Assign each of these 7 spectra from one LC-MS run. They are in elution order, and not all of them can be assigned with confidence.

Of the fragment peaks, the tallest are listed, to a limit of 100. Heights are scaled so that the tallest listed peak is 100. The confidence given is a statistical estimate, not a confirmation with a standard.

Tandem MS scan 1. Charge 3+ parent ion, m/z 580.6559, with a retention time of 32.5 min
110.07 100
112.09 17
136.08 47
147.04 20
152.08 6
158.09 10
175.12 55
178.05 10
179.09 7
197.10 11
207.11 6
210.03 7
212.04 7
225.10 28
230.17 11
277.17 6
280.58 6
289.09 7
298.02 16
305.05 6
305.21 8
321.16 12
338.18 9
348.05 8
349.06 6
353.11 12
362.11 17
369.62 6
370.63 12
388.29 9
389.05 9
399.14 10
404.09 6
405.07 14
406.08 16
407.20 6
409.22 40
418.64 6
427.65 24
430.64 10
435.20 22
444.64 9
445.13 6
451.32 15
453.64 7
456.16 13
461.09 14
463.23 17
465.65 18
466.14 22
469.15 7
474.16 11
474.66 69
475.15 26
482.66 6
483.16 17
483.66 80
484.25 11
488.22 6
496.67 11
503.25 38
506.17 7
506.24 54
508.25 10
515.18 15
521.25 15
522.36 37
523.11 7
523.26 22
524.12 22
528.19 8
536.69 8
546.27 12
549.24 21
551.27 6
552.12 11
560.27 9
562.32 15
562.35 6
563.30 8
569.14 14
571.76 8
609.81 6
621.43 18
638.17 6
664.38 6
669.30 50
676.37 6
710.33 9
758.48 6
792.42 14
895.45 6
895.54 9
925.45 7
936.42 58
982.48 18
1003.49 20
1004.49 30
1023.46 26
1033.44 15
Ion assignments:
451.32  y1 +K(+304.21)
522.36  y2 +A
621.43  y3 +V
758.48  y4 +H
664.38  b3 +K(+304.21)C(+57.02)A
895.45  b5 +C(+57.02)A
982.48  b6 +S
560.27  b7++ +H
609.81  b8++ +V
551.27  b7-H2O++
110.07  imm(H)
305.21  intact tag
Candidate sequences:
1. K(+304.21)C(+57.02)AC(+57.02)ASHVAK(+304.21) [leaning]

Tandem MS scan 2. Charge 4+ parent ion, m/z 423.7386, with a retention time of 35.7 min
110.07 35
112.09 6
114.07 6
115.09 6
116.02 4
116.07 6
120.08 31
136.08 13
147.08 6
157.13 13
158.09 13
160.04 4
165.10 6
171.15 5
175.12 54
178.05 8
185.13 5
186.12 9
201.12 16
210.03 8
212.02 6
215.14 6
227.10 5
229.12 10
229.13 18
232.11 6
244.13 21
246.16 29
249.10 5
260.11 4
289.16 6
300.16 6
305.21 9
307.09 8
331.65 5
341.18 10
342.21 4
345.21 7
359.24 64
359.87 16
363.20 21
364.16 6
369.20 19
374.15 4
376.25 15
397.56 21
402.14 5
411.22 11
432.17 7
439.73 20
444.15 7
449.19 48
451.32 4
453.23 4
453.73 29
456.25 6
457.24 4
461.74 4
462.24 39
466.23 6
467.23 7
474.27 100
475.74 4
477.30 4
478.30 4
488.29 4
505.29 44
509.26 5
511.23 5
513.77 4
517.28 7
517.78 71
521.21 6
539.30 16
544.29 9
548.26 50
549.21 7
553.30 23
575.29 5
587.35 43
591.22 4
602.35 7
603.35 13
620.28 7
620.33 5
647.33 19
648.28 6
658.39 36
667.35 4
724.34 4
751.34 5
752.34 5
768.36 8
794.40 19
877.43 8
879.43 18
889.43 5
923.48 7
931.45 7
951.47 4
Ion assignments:
175.12  y1 +R
246.16  y2 +A
359.24  y3 +I
474.27  y4 +D
587.35  y5 +L
658.39  y6 +A
517.78  b6++
553.30  b7++ +A
369.20  b7+++
667.35  b9++ +LD
158.09  y1-NH3
229.13  y2-NH3
342.21  y3-NH3
456.25  y4-H2O
457.24  y4-NH3
509.26  b6-NH3++
544.29  b7-H2O++
300.16  internal ALD
112.09  imm(R-NH3)
305.21  intact tag
Candidate sequences:
1. RNNC(+57.02)GK(+304.21)ALDIAR [confident]
Theoretical neutral mass: 1690.9222 Da
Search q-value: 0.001
Protein: Glutaryl-CoA dehydrogenase, mitochondrial (Gcdh, Q60759)
Position in protein: 372-383
Taxon: Mus musculus
Order not fixed by the main ion series: R1-K6

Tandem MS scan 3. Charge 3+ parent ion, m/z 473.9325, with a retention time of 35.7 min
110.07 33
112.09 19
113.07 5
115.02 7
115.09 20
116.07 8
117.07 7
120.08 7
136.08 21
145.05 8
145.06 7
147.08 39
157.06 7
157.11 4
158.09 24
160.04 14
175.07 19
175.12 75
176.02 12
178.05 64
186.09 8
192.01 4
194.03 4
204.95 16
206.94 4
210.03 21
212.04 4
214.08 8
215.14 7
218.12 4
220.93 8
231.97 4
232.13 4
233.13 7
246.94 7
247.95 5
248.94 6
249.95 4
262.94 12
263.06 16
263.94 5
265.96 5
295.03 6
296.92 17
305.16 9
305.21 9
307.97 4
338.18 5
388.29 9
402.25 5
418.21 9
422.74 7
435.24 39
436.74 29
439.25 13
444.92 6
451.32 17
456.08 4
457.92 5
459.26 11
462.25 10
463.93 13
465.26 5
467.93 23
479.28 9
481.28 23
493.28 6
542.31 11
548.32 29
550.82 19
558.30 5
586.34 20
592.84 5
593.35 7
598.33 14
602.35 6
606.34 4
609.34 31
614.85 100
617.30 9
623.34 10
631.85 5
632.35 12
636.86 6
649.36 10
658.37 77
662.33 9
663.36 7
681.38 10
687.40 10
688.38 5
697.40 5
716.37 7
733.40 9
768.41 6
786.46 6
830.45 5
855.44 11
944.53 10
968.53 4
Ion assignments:
175.12  y1 +R
338.18  y2 +Y
435.24  y3 +P
218.12  y3++
548.32  y4 +L
402.25  y6++ +VR
481.28  y8++ +GT
444.92  y12+++
175.07  b2 +SS
617.30  b7
716.37  b8 +V
436.74  b9++ +R
493.28  b10++ +L
623.34  b12++ +PY
157.11  y1-H2O
158.09  y1-NH3
418.21  y3-NH3
687.40  y5-NH3
786.46  y6-NH3
944.53  y8-NH3
550.82  y9-NH3++
586.34  y10-NH3++
614.85  y11-NH3++
658.37  y12-NH3++
157.06  b2-H2O
214.08  b3-H2O
855.44  b9-NH3
968.53  b10-NH3
147.08  a2
688.38  a8
467.93  precursor-H2O+++
117.07  internal SG-CO
145.06  internal SG
112.09  imm(R-NH3)
136.08  imm(Y)
Candidate sequences:
1. SSGARGTVRLPYR [confident]
Theoretical neutral mass: 1418.7742 Da
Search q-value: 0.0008
Order not fixed by the main ion series: G3-R5, G6-T7

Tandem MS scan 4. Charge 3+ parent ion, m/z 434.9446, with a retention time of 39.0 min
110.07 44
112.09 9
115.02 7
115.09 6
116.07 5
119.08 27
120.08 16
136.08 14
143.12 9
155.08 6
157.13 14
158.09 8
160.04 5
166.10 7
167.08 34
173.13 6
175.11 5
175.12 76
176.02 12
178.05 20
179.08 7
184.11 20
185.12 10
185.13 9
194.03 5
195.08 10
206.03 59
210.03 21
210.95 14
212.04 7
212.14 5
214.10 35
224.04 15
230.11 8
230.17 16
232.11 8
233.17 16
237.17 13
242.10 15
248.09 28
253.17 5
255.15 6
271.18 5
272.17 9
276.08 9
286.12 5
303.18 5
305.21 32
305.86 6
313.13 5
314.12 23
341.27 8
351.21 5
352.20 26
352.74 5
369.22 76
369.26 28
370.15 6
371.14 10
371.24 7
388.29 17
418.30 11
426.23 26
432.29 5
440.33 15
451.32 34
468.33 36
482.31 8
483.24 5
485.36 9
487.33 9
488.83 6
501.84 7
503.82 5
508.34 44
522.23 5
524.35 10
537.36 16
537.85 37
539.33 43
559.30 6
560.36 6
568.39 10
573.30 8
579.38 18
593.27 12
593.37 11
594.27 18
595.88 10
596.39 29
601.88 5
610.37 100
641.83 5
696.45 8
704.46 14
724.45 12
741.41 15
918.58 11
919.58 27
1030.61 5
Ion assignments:
451.32  y1 +K(+304.21)
508.34  y2 +G
579.38  y3 +A
369.26  b3 +RLV
468.33  b4 +V
596.39  b5 +Q
724.45  b6 +Q
253.17  b2-NH3
341.27  a3
440.33  a4
568.39  a5
696.45  a6
112.09  imm(R-NH3)
305.21  intact tag
Candidate sequences:
1. RLVVQQAGK(+304.21) [fairly confident]
Theoretical neutral mass: 1301.8104 Da
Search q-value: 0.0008
Protein: Obscurin (Obscn, A2AAJ9)
Taxon: Mus musculus
Order not fixed by the main ion series: R1-V3

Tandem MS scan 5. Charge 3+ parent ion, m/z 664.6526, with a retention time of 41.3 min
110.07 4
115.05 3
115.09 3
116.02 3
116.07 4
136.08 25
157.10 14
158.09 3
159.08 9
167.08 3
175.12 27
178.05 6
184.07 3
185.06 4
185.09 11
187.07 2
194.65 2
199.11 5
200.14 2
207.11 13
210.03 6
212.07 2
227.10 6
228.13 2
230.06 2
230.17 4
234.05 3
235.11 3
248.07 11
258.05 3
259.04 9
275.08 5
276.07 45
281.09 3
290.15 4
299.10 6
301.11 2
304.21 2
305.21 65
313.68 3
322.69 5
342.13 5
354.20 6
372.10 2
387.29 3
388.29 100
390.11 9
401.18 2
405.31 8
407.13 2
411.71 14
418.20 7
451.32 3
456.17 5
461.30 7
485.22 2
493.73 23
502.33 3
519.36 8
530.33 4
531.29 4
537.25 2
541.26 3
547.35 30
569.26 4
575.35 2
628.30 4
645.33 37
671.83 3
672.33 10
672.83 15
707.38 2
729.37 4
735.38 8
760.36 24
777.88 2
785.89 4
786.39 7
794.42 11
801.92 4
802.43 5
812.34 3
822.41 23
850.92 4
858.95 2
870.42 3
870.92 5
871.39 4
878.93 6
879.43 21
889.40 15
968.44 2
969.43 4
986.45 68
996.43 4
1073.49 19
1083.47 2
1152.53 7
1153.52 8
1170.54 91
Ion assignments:
175.12  y1 +R
290.15  y2 +D
418.20  y3 +Q
531.29  y4 +I
645.33  y5 +N
760.36  y6 +D
889.40  y7 +E
986.45  y8 +P
493.73  y8++
1073.49  y9 +S
537.25  y9++
1170.54  y10 +P
801.92  y11++ +K(+304.21)
858.95  y12++ +N
276.07  b2 +DC(+57.02)
390.11  b3 +N
822.41  b4 +K(+304.21)
411.71  b4++
158.09  y1-NH3
401.18  y3-NH3
628.30  y5-NH3
871.39  y7-H2O
968.44  y8-H2O
969.43  y8-NH3
485.22  y8-NH3++
1152.53  y10-H2O
258.05  b2-H2O
372.10  b3-H2O
248.07  a2
794.42  a4
157.10  internal PS-CO
167.08  internal PS-H2O
185.09  internal PS
199.11  internal PE-CO
200.14  internal NI-CO
227.10  internal PE
228.13  internal NI
275.08  internal C(+57.02)N
342.13  internal PED
456.17  internal PEDN
519.36  internal NK(+304.21)-CO
547.35  internal NK(+304.21)
569.26  internal PEDNI
707.38  internal C(+57.02)NK(+304.21)
305.21  intact tag
802.43  y11++ iso1
1153.52  y10-H2O iso1
Candidate sequences:
1. DC(+57.02)NK(+304.21)PSPEDNIQDR [confident]
Theoretical neutral mass: 1990.9339 Da
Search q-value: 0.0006
Protein: Ceruloplasmin (Cp, Q61147)
Position in protein: 355-368
Taxon: Mus musculus
Order not fixed by the main ion series: D1-C2

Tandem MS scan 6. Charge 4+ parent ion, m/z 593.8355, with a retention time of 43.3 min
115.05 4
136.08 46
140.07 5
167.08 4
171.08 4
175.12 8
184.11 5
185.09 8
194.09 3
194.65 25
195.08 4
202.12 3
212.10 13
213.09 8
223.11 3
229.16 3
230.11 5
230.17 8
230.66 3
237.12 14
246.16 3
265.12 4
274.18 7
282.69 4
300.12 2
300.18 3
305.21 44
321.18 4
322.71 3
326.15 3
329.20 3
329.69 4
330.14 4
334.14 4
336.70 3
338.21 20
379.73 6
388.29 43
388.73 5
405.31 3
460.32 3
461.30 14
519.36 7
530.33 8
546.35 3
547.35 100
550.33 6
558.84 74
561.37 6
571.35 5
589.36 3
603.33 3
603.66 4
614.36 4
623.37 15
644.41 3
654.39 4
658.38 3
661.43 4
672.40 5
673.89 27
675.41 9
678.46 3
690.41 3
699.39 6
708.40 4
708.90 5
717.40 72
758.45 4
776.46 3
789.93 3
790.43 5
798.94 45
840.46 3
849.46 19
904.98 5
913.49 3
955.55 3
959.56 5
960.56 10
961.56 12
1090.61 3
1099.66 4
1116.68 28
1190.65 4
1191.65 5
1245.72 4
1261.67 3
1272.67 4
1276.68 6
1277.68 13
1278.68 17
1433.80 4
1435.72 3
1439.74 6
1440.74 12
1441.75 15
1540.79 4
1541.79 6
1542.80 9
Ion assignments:
175.12  y1 +R
246.16  y2 +A
678.46  y3 +K(+304.21)
1116.68  y7
558.84  y7++
1245.72  y8 +E
623.37  y8++
673.89  y9++ +T
1433.80  y10 +S
717.40  y10++
798.94  y11++ +Y
849.46  y12++ +T
913.49  y13++ +Q
547.35  b2 +NK(+304.21)
274.18  b2++
675.41  b3 +Q
338.21  b3++
776.46  b4 +T
388.73  b4++
661.43  y3-NH3
1099.66  y7-NH3
550.33  y7-NH3++
614.36  y8-H2O++
708.40  y10-H2O++
708.90  y10-NH3++
789.93  y11-H2O++
790.43  y11-NH3++
840.46  y12-H2O++
904.98  y13-NH3++
530.33  b2-NH3
658.38  b3-NH3
329.20  b3-H2O++
329.69  b3-NH3++
758.45  b4-H2O
379.73  b4-H2O++
1090.61  b14-H2O++
519.36  a2
184.11  internal PN-CO
202.12  internal QT-CO
212.10  internal PN
230.11  internal QT
237.12  internal TY-CO
265.12  internal TY
326.15  internal PNN
561.37  internal K(+304.21)Q
136.08  imm(Y)
305.21  intact tag
Candidate sequences:
1. NK(+304.21)QTYSTEPNNLK(+304.21)AR [confident]
Theoretical neutral mass: 2371.3105 Da
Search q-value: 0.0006
Protein: Large ribosomal subunit protein eL28 (Rpl28, P41105)
Position in protein: 21-35
Taxon: Mus musculus
Order not fixed by the main ion series: N1-K2, P9-L12

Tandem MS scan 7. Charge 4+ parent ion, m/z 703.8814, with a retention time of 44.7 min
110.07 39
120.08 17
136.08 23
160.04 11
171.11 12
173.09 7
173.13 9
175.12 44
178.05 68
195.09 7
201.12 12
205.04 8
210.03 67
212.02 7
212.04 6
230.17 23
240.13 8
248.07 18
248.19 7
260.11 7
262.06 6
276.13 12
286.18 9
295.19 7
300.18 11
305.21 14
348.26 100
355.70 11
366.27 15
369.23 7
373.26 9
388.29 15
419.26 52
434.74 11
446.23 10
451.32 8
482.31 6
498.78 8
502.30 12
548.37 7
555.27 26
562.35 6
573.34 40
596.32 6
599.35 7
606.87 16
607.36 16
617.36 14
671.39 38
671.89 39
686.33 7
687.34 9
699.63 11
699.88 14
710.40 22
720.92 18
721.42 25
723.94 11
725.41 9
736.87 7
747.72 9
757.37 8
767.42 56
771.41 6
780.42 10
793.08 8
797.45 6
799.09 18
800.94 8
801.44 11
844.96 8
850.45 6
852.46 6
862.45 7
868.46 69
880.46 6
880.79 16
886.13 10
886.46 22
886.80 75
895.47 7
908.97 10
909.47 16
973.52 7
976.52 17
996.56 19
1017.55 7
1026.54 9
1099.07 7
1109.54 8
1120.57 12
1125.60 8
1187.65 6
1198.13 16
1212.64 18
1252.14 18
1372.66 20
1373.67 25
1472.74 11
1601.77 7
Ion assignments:
175.12  y1 +R
373.26  y3 +VV
502.30  y4 +E
573.34  y5 +A
710.40  y6 +H
355.70  y6++
767.42  y7 +G
868.46  y8 +T
434.74  y8++
850.45  y8-H2O
699.63  precursor-NH3++++
725.41  internal YK(+304.21)E
110.07  imm(H)
136.08  imm(Y)
305.21  intact tag
699.88  precursor-NH3++++ iso1
Candidate sequences:
1. NPTYK(+304.21)EVC(+57.02)SEK(+304.21)TGHAEVVR [fairly confident]
Theoretical neutral mass: 2811.4835 Da
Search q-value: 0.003
Protein: Mitochondrial peptide methionine sulfoxide reductase (Msra, Q9D6Y7)
Position in protein: 100-118
Taxon: Mus musculus
Order not fixed by the main ion series: N1-K11

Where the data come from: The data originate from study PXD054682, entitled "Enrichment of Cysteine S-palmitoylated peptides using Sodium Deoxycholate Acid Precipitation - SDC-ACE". The study covers Acyrthosiphon pisum and Mus musculus. Recorded for this sample: material: tissue membrane protein fraction (pooled TMT mix of six tissues); tmt channels: kidney, heart, brain, liver, brown adipose tissue, white adipose tissue (2 replicates each), tissue mixture; extract: SDC-ACE enriched de-palmitoylated peptides; method: TMTpro labelling, high pH RP fractionation, Orbitrap Exploris 480, HCD; fraction: high pH fraction 04. Protease: trypsin. The peptide ions were fragmented by HCD.